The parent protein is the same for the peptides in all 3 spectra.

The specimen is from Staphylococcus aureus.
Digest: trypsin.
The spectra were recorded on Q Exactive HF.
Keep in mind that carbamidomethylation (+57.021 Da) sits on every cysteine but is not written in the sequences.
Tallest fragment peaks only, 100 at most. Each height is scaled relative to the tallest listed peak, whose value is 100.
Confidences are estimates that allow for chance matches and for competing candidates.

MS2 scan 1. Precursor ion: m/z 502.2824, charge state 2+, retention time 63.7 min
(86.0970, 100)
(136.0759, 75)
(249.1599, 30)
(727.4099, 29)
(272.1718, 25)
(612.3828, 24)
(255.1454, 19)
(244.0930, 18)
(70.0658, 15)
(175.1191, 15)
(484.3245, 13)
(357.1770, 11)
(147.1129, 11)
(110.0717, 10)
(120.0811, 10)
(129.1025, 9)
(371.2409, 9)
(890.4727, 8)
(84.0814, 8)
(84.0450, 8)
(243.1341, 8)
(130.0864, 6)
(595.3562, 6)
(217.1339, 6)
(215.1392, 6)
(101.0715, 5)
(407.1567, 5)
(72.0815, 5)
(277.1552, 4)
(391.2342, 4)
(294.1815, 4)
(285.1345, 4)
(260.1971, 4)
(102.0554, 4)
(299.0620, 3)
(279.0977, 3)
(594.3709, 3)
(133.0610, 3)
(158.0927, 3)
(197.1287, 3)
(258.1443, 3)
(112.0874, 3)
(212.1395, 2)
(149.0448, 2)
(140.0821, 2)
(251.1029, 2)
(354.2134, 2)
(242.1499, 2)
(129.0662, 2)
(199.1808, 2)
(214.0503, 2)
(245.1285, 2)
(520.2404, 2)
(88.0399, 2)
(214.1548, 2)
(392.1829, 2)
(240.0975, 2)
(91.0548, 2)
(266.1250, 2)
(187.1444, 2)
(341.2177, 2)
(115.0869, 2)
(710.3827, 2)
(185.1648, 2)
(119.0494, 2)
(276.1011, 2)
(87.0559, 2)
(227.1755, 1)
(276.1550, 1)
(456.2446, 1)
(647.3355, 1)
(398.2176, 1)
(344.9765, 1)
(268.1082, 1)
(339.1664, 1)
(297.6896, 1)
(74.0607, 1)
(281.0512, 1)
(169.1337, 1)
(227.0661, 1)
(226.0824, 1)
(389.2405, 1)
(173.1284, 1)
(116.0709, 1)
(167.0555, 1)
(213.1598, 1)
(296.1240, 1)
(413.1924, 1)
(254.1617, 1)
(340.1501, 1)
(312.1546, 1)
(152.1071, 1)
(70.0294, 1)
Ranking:
1. IYDQLVPR 0.99
Labelled peaks:
70.07,imm(P)
72.08,imm(V)
84.05,imm(Q-NH3)
86.10,imm(L/I)
88.04,imm(D)
101.07,imm(Q)
112.09,imm(R-NH3)
136.08,imm(Y)
158.09,y(1)-NH3
169.13,int VP-CO
175.12,y(1)
185.16,int LV-CO
197.13,int VP
213.16,int LV
214.15,int QL-CO
242.15,int QL
244.09,int DQ
249.16,a(2)
251.10,int YD-CO
254.16,y(2)-H2O
255.15,y(2)-NH3
272.17,y(2)
277.16,b(2)
279.10,int YD
341.22,int QLV
354.21,y(3)-NH3
357.18,int DQL
371.24,y(3)
392.18,b(3)
407.16,int YDQ
456.24,int DQLV
484.32,y(4)
520.24,b(4)
595.36,y(5)-NH3
612.38,y(5)
710.38,y(6)-NH3
727.41,y(6)
890.47,y(7)

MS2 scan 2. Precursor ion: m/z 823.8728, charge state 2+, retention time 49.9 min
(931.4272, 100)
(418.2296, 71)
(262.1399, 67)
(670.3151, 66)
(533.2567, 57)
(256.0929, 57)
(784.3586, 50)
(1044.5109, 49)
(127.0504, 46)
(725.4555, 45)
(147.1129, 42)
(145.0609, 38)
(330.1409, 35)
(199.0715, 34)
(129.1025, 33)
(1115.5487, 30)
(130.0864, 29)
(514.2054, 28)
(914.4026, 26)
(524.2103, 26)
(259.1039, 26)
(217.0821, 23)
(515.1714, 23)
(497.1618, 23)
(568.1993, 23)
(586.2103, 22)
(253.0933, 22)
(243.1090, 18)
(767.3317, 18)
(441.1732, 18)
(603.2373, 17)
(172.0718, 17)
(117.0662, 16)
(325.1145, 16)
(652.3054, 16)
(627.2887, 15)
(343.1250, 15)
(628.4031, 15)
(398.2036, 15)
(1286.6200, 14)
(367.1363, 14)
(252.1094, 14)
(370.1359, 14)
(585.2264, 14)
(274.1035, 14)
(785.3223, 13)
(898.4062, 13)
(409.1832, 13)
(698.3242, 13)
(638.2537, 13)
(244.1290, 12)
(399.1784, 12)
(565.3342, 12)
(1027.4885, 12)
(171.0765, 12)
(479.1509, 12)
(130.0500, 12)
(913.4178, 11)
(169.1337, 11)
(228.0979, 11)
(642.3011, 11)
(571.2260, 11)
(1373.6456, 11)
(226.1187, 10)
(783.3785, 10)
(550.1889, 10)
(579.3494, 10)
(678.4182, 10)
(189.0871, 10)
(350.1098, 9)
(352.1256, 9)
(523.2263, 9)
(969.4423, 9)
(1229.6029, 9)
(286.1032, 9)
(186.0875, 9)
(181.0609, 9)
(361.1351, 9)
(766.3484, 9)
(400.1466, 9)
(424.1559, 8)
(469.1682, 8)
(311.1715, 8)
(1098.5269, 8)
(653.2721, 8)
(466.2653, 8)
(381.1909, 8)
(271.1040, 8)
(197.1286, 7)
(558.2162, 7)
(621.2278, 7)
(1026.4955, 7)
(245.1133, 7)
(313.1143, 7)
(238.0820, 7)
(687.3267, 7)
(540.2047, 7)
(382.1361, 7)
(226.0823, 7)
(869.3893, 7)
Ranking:
1. GSESGNAIFNHDGVDK 0.99
Labelled peaks:
117.07,a(2)
127.05,b(2)-H2O
129.10,y(1)-H2O
130.09,y(1)-NH3
145.06,b(2)
147.11,y(1)
172.07,int GN
186.09,int NA
189.09,int SE-CO
199.07,int SE-H2O
217.08,int SE
243.11,int GNA
244.13,y(2)-H2O
245.11,y(2)-NH3
252.11,int NH
253.09,int HD
256.09,b(3)-H2O
259.10,int SGN
262.14,y(2)
274.10,b(3)
330.14,int SGNA
343.13,b(4)-H2O
361.14,b(4)
367.14,int NHD
399.18,int FNH
400.15,b(5)-H2O
409.18,int HDGV
418.23,y(4)
424.16,int NHDG
514.21,int FNHD
515.17,b(6)-NH3
533.26,y(5)
585.23,b(7)-H2O
586.21,b(7)-NH3
603.24,b(7)
652.31,y(6)-H2O
670.32,y(6)
687.33,y(13) 2+
766.35,y(7)-H2O
767.33,y(7)-NH3
784.36,y(7)
913.42,y(8)-H2O
914.40,y(8)-NH3
931.43,y(8)
1026.50,y(9)-H2O
1027.49,y(9)-NH3
1044.51,y(9)
1098.53,y(10)-NH3
1115.55,y(10)
1229.60,y(11)
1286.62,y(12)
1373.65,y(13)

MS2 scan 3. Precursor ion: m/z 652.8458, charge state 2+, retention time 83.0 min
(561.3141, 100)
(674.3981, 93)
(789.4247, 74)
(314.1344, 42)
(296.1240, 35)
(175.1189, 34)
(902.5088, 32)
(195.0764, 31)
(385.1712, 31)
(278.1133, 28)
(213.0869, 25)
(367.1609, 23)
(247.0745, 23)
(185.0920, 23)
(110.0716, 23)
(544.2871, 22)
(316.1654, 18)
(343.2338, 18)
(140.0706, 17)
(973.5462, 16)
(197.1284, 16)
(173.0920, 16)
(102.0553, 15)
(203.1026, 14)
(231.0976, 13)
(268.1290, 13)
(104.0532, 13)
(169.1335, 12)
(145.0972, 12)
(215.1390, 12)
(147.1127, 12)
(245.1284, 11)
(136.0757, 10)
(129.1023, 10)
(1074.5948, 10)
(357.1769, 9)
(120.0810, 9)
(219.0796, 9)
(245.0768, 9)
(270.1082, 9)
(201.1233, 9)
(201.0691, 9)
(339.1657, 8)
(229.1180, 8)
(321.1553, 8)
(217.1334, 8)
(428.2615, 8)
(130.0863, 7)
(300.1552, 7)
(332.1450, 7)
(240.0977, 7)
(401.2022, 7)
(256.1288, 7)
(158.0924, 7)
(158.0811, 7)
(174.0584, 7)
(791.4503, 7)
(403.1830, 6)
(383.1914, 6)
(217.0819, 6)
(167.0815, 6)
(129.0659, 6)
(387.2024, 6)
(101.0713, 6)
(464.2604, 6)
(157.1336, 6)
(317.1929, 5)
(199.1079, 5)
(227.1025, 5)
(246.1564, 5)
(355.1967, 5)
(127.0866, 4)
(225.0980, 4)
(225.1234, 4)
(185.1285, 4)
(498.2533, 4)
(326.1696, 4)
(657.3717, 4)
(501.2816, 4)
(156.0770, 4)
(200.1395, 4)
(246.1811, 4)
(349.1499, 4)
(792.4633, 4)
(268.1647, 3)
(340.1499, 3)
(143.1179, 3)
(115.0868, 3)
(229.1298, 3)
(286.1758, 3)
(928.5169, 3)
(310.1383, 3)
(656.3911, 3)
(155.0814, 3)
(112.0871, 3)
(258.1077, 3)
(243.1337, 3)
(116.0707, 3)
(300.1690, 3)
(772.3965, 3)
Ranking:
1. ETTAIDIPFAAR 0.99
Labelled peaks:
102.06,a(1)
112.09,imm(R-NH3)
120.08,imm(F)
145.10,int TA-CO
155.08,int TA-H2O
157.13,int AI-CO
158.09,y(1)-NH3
173.09,int TA
175.12,y(1)
185.13,int AI
201.12,int ID-CO
203.10,a(2)
213.09,b(2)-H2O
217.13,int PF-CO
229.12,int ID
229.13,y(2)-NH3
231.10,b(2)
245.13,int PF
246.16,y(2)
268.16,int TAI-H2O
286.18,int TAI
300.16,int AID
300.17,y(3)-NH3
314.13,b(3)-H2O
316.17,int PFA
317.19,y(3)
326.17,int DIP
332.15,b(3)
385.17,b(4)-H2O
387.20,int PFAA
401.20,int TAID
403.18,b(4)
464.26,y(4)
498.25,b(5)-H2O
544.29,y(5)-NH3
561.31,y(5)
657.37,y(6)-NH3
674.40,y(6)
772.40,y(7)-NH3
789.42,y(7)
902.51,y(8)
973.55,y(9)
1074.59,y(10)

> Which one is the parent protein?
Putative aldehyde dehydrogenase AldA (aldA, Q99X54).

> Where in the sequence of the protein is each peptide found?
ETTAIDIPFAAR (106-117), GSESGNAIFNHDGVDK (214-229), IYDQLVPR (302-309).

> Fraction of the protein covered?
36 out of 495 residues (7%).